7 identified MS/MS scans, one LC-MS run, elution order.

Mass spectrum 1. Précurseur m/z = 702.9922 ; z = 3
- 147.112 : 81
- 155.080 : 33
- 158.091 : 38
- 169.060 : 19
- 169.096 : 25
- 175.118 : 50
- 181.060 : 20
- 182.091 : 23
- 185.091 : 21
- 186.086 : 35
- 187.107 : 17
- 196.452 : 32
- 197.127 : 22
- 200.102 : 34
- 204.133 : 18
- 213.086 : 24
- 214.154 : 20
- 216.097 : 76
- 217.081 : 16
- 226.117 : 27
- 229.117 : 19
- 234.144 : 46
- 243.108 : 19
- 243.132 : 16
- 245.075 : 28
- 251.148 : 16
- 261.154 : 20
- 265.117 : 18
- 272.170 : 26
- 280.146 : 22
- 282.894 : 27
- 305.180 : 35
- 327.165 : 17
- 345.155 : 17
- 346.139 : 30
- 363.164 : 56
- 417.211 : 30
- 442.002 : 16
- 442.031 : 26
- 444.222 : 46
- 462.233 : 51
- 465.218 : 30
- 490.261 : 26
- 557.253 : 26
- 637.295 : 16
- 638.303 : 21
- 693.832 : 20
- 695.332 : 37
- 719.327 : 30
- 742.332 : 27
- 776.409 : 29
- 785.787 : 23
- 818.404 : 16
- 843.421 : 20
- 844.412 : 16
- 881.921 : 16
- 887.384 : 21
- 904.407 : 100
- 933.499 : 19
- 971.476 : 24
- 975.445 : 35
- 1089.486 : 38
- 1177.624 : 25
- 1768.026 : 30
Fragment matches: 147.112 [y1]; 182.091 [b2-H2O]; 200.102 [b2]; 234.144 [y2]; 243.108 [internal-NAG]; 305.180 [y3]; 345.155 [b3-H2O]; 346.139 [b3-NH3]; 363.164 [b3]; 444.222 [b4-H2O]; 462.233 [b4]; 490.261 [y5]; 557.253 [internal-PASTEA]; 719.327 [y7]; 818.404 [b8]; 887.384 [y9-NH3]; 904.407 [y9]; 975.445 [y10]; 1089.486 [y11]
Possible sequences:
1) QAYVPASTEANAGQNDNAASK - 99%
PTMs: none; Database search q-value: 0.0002

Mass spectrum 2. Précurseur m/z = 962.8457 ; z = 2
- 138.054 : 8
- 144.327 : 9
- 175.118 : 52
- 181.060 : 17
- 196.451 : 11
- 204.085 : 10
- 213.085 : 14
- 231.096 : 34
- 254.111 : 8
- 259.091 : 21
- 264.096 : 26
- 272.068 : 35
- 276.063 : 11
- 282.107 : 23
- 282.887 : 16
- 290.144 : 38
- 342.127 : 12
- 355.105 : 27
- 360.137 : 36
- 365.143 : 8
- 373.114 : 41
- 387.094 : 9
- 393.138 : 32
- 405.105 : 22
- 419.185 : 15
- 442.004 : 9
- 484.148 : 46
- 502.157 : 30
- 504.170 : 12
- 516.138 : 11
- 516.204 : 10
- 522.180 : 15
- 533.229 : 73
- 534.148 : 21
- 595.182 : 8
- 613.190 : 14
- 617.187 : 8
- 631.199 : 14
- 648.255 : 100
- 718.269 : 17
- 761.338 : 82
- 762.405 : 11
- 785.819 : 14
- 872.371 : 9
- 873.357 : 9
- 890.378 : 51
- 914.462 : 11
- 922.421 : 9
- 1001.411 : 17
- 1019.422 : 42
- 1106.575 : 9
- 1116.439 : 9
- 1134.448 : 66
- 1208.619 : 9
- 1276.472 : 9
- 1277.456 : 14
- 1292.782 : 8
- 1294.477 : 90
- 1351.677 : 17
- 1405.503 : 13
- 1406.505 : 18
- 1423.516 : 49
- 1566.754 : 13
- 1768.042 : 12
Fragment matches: 175.118 [y1]; 213.085 [internal-TE-H2O]; 231.096 [internal-TE]; 259.091 [internal-EE]; 272.068 [b2]; 276.063 [internal-C(cam)D]; 290.144 [y2]; 342.127 [internal-TEE-H2O]; 355.105 [b3-H2O]; 360.137 [internal-TEE]; 373.114 [b3]; 387.094 [internal-EC(cam)D-H2O]; 405.105 [internal-EC(cam)D]; 419.185 [y3]; 484.148 [b4-H2O]; 502.157 [b4]; 516.204 [y4-NH3]; 533.229 [y4]; 534.148 [internal-EEC(cam)D]; 613.190 [b5-H2O]; 631.199 [b5]; 648.255 [y5]; 761.338 [y6]; 872.371 [y7-H2O]; 873.357 [y7-NH3]; 890.378 [y7]; 1001.411 [y8-H2O]; 1019.422 [y8]; 1116.439 [y9-H2O]; 1134.448 [y9]; 1276.472 [y10-H2O]; 1277.456 [y10-NH3]; 1294.477 [y10]; 1405.503 [y11-H2O]; 1406.505 [y11-NH3]; 1423.516 [y11]
Possible sequences:
1) (pyro)-QC(cam)TEEC(cam)DEELDNEDR - 99%
PTMs: cyclisation to pyroglutamate on the N-terminus, carbamidomethylation on C2 and carbamidomethylation on C6; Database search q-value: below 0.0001

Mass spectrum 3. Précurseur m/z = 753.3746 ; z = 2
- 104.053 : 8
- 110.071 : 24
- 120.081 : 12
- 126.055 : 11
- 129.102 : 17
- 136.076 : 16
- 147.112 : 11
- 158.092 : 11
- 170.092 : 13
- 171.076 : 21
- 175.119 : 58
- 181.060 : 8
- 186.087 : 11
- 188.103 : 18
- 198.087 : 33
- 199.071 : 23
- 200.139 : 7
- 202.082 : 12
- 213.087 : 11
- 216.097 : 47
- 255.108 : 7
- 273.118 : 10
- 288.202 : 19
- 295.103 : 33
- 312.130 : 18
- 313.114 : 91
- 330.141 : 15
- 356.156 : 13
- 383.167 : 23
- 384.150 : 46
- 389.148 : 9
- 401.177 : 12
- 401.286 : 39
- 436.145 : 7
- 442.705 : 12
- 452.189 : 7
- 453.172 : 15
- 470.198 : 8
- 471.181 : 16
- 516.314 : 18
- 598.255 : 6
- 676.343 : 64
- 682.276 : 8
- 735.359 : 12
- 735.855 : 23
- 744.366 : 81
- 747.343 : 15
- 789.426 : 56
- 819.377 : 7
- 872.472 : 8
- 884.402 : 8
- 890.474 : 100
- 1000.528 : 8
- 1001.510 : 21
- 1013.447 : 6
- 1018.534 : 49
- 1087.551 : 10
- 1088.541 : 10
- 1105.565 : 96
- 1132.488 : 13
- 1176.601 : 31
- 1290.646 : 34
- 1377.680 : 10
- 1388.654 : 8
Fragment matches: 158.092 [y1-NH3]; 175.119 [y1]; 186.087 [internal-NA]; 188.103 [a2]; 198.087 [b2-H2O]; 199.071 [b2-NH3]; 202.082 [internal-SN]; 216.097 [b2]; 255.108 [internal-SNA-H2O]; 273.118 [internal-SNA]; 288.202 [y2]; 312.130 [b3-H2O]; 313.114 [b3-NH3]; 330.141 [b3]; 383.167 [b4-H2O]; 384.150 [b4-NH3]; 389.148 [internal-LC(cam)D]; 401.177 [b4]; 401.286 [y3]; 470.198 [b5-H2O]; 471.181 [b5-NH3]; 516.314 [y4]; 598.255 [b6-H2O]; 676.343 [y5]; 744.366 [parent-H2O++]; 789.426 [y6]; 872.472 [y7-H2O]; 890.474 [y7]; 1000.528 [y8-H2O]; 1001.510 [y8-NH3]; 1018.534 [y8]; 1087.551 [y9-H2O]; 1088.541 [y9-NH3]; 1105.565 [y9]; 1176.601 [y10]; 1290.646 [y11]; 1377.680 [y12]
Possible sequences:
1) QSNASQTLC(cam)DIIR - 99%
PTMs: carbamidomethylation on C9; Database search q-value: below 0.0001

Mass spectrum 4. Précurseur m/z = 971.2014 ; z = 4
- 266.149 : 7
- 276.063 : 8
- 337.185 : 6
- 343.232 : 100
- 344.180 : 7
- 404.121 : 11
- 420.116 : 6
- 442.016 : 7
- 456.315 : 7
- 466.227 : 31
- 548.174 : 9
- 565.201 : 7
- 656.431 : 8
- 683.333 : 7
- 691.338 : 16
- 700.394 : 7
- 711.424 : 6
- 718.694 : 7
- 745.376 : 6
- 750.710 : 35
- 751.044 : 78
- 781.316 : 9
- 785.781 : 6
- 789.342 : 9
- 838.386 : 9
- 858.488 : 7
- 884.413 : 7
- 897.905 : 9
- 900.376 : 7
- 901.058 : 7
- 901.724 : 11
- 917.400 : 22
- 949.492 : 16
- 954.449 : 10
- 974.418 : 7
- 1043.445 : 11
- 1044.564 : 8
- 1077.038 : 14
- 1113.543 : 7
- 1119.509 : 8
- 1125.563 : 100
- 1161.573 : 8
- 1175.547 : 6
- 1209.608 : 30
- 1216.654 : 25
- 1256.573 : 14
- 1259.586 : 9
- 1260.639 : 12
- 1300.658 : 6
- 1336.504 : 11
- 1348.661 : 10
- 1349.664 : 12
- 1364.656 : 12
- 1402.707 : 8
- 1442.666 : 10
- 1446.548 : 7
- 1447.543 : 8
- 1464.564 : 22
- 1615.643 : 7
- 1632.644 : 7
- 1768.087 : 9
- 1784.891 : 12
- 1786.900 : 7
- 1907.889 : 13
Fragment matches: 266.149 [internal-PAP]; 276.063 [internal-C(cam)D]; 337.185 [internal-APPA]; 343.232 [y3]; 404.121 [internal-C(cam)DQ]; 420.116 [internal-GSC(cam)D]; 456.315 [y4]; 466.227 [internal-PPAAE]; 656.431 [y6]; 750.710 [y20+++]; 751.044 [y20+++ M+1]; 789.342 [b7]; 858.488 [y8]; 900.376 [b8-NH3]; 917.400 [b8]; 974.418 [b9]; 1043.445 [b10-H2O]; 1044.564 [y9]; 1077.038 [y19++]; 1125.563 [y20++]; 1209.608 [y22++]; 1336.504 [b12]; 1446.548 [b13-H2O]; 1447.543 [b13-NH3]; 1464.564 [b13]; 1632.644 [b15]; 1784.891 [y15]
Possible sequences:
1) LGLSC(cam)EEQGSC(cam)DQPAPPAAEPQKEEEWSDSLIPVK - 90%
PTMs: carbamidomethylation on C5 and carbamidomethylation on C11; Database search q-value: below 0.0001

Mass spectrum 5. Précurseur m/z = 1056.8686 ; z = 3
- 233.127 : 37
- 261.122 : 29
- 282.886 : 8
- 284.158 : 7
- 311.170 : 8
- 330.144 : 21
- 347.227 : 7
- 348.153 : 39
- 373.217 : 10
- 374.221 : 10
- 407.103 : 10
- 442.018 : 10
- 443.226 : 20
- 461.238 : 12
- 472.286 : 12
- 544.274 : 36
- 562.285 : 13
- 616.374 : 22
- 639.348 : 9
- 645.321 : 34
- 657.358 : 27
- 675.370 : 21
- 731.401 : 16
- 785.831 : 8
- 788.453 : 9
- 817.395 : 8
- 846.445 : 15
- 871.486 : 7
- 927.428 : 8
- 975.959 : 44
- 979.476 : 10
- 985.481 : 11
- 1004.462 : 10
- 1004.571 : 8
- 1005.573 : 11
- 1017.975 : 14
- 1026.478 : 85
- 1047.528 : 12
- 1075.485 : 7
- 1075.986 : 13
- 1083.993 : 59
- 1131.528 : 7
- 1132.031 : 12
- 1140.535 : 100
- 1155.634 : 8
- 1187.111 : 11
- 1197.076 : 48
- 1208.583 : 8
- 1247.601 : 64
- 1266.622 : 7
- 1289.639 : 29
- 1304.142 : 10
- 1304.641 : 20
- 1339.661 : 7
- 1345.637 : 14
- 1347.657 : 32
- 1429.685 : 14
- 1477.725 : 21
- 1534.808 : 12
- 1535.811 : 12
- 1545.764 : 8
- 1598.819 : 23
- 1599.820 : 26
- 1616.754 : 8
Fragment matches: 233.127 [internal-PY-CO]; 261.122 [internal-PY]; 330.144 [internal-PYS-H2O]; 348.153 [internal-PYS]; 461.238 [internal-LPYS]; 544.274 [b5-H2O]; 562.285 [b5]; 645.321 [y11++]; 657.358 [b6-H2O]; 675.370 [b6]; 817.395 [y15++]; 871.486 [b8-H2O]; 927.428 [y17++]; 975.959 [y18++]; 985.481 [y27+++]; 1017.975 [y19-NH3++]; 1026.478 [y19++]; 1075.485 [y20-NH3++]; 1075.986 [y20-NH3++ M+1]; 1083.993 [y20++]; 1131.528 [y21-H2O++]; 1132.031 [y21-NH3++]; 1140.535 [y21++]; 1197.076 [y22++]; 1247.601 [y23++]; 1289.639 [y11]; 1304.142 [y24++]; 1304.641 [y24++ M+1]; 1347.657 [y25++]; 1477.725 [y27++]; 1616.754 [y15-NH3]
Possible sequences:
1) TLPYSLTIIDTPGYGATDGADKDIWISER - 90%
PTMs: none; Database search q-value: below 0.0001

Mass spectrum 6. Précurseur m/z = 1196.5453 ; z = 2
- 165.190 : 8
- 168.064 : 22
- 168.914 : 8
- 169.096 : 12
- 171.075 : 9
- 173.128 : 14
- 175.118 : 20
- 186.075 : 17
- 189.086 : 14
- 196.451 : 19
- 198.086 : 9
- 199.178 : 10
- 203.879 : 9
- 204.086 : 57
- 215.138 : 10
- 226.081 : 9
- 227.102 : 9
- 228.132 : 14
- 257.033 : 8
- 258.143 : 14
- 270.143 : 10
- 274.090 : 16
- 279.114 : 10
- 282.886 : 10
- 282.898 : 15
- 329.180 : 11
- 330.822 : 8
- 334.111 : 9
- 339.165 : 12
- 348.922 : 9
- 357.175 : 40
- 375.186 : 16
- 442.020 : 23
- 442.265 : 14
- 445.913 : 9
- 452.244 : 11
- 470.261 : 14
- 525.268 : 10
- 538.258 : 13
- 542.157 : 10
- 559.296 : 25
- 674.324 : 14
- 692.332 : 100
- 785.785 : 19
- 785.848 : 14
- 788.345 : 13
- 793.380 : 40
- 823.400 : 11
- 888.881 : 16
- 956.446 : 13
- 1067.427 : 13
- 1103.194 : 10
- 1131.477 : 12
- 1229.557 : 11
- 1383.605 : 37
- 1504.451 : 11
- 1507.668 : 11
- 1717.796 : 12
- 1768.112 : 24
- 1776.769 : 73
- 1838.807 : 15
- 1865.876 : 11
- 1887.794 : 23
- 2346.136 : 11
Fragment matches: 171.075 [b2-H2O]; 189.086 [b2]; 270.143 [b3-H2O]; 329.180 [internal-SIQ]; 357.175 [b4-H2O]; 375.186 [b4]; 470.261 [b5-H2O]; 538.258 [y6]; 692.332 [y8]; 793.380 [y9]; 888.881 [y17++]; 956.446 [y10]; 1229.557 [y12]; 1507.668 [y14]; 1776.769 [y17]; 1887.794 [y18-NH3]
Possible sequences:
1) TSVSIQPGDMFC(cam)LYTPGGGGYGK - 90%
PTMs: carbamidomethylation on C12; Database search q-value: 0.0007

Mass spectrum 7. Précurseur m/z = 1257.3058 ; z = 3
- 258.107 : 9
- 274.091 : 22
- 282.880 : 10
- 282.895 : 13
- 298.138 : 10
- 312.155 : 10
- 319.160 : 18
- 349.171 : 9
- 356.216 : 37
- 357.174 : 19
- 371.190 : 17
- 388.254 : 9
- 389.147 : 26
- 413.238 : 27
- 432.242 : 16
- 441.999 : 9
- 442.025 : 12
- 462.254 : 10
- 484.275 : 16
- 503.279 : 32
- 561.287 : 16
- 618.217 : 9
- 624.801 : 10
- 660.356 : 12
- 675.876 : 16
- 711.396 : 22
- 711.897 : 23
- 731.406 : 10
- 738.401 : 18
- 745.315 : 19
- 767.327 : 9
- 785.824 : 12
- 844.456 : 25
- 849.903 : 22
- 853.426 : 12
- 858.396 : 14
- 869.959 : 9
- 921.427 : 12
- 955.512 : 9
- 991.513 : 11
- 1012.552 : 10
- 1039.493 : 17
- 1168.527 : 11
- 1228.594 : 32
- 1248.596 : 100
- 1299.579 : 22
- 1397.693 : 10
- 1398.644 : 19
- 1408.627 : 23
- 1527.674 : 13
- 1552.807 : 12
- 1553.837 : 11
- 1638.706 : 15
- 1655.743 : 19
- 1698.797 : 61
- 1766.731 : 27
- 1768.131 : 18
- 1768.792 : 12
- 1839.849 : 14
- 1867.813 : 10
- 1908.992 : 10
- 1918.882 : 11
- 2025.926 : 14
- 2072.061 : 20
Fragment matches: 349.171 [y3]; 357.174 [b3]; 462.254 [y4]; 675.876 [b12++]; 711.396 [b13++]; 711.897 [b13++ M+1]; 738.401 [y6]; 844.456 [b7]; 849.903 [y16++]; 853.426 [y7]; 869.959 [b15++]; 1012.552 [b9]; 1228.594 [y10]; 1552.807 [b14]; 1698.797 [y16]; 1908.992 [b17]; 1918.882 [y18]; 2072.061 [b18]
Possible sequences:
1) NELFALRPAPIQAMWLGYPGTSGAPFMDYIISDK - 90%
PTMs: none; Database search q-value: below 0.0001
Another precursor seems to contribute: LC(cam)DVGEAIQEVMESYEVELDGK [z=2] - 319.160 [y3]; 389.147 [b3]; 432.242 [y4]; 561.287 [y5]; 660.356 [y6]; 745.315 [b7]; 858.396 [b8]; 1039.493 [y9]; 1168.527 [y10]; 1299.579 [y11]; 1398.644 [y12]; 1527.674 [y13]; 1655.743 [y14]; 1839.849 [y16]; 2025.926 [y18]

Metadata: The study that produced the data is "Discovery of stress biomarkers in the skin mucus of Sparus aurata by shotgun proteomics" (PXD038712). The sample originates from Sparus aurata. Gilthead seabream were exposed to mild and more intense levels of different stressors (overcrowding, repeated net-handling, hypoxia) in triplicate tanks, with four fish per tank sampled. Skin mucus proteomes were profiled by shotgun proteomics to find minimally invasive stress biomarkers and stress-related pathway changes. Recorded for this sample: material: skin mucus; treatment: hypoxia. Digestion enzyme: trypsin. The spectra were recorded on Q Exactive.